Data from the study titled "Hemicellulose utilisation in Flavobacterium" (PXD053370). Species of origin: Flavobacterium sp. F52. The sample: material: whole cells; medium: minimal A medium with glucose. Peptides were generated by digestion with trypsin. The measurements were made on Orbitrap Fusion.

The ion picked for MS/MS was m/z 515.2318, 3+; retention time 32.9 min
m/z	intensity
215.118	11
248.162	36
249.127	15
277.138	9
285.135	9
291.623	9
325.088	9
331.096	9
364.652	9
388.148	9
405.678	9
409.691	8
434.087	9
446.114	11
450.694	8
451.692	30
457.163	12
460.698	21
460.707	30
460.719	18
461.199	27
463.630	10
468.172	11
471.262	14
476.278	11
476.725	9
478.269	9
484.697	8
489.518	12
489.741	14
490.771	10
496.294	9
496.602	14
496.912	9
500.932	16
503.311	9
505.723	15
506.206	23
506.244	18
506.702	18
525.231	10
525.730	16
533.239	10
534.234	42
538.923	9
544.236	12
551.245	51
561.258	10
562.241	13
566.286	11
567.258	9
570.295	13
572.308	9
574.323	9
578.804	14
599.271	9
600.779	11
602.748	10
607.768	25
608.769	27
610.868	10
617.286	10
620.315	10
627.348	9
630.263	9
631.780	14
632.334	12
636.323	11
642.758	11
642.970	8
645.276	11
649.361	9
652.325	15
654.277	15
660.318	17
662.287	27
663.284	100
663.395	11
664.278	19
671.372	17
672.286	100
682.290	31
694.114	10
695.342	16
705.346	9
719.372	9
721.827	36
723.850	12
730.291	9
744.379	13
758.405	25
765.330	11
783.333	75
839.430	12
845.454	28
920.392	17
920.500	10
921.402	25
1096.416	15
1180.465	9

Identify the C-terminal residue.
K (lysine).

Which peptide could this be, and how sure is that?
1. TVEFFHTMGMDTK (0.99)

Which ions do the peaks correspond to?
y11-H2O^2+ 663.284, y11^2+ 672.286, y7 783.333, y5 551.245, y9^2+ 534.234, y2 248.162, y12^2+ 721.827, y6 682.290, y8-H2O^2+ 451.692, y10^2+ 607.768, y8^2+ 460.698, y6-H2O 664.278, y8 920.392, b9^2+ 525.730, y7-H2O 765.330, y9-H2O^2+ 525.231, y5-H2O 533.239

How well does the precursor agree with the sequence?
-7.2 ppm, based on a calculated m/z of 515.2355.

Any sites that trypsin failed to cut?
Count: 0.